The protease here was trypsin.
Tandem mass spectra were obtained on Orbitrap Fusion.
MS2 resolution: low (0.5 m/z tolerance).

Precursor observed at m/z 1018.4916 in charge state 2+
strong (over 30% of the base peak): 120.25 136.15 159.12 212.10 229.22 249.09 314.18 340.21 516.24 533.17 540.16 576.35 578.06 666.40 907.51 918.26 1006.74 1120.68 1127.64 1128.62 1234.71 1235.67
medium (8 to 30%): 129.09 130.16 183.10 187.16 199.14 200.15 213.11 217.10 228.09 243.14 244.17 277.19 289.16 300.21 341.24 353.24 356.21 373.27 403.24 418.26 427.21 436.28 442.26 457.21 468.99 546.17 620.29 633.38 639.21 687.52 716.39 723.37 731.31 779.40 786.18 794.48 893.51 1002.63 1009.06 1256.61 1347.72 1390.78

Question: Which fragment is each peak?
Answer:
120.25 Imm-F
159.12 Imm-W
249.09 a2+
277.19 b2+
418.26 y3+
516.24 y8++
546.17 b5+
633.38 b6+
731.31 y6+
794.48 y13++
1006.74 b9+
1127.64 y9+
1128.62 y9+ M+1
1256.61 y10+

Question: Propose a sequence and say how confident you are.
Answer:
1) YLGDPSFEPLWAELNER (prob. 99%)